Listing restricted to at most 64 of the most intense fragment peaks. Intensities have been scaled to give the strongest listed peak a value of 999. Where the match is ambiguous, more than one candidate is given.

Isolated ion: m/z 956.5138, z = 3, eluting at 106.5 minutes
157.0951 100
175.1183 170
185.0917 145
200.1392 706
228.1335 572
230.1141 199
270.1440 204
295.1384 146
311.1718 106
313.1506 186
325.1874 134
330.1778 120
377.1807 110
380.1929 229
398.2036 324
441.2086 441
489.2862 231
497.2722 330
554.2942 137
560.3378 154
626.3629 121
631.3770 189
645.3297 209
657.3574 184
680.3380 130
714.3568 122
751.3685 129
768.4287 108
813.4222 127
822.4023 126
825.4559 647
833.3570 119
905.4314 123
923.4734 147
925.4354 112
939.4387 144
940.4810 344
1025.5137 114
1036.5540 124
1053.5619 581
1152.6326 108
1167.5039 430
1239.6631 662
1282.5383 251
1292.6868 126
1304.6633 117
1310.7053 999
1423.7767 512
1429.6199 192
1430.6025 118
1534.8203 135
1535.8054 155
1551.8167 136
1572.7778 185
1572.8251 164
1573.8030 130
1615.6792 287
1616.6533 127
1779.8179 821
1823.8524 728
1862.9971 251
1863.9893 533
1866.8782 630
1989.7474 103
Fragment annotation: 157.0951 int PS-CO, 185.0917 int PS, 200.1392 a2, 228.1335 b2, 230.1141 int TQ, 295.1384 int PSQ-H2O, 311.1718 b3-H2O, 313.1506 int PSQ, 377.1807 int TQF, 398.2036 b4-H2O, 441.2086 int PSQQ, 497.2722 b5-H2O, 554.2942 int PSQQI, 560.3378 y5, 631.3770 y6, 768.4287 y7, 825.4559 y8, 940.4810 y9, 1053.5619 y10, 1152.6326 y11, 1239.6631 y12, 1292.6868 y13-H2O, 1310.7053 y13, 1423.7767 y14, 1534.8203 y15-NH3, 1863.9893 y18
Proposed sequence: NITSVLTQFPSQQIASVIDGHAATLQK
Confidence: 0.90
Monoisotopic mass: 2866.5189 Da
Error: +0.2 ppm
Matched intensity: 52%
Backbone bonds with an ion: 12 of 26
Measured neutral mass: 2866.520 Da
Order not shown by the fragments: N1-I2, T3-F9, P10-Q13, A23-K27

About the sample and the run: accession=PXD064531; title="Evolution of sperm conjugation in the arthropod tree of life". The sample: organism: Cuerna striata; material: spermatostyles (pooled from several males); extract: SDS-PAGE gel slice, in-gel tryptic digest; fraction: gel slice 2. Proteins were proteolysed with trypsin. Measurements were performed with Orbitrap Fusion Lumos as the instrument.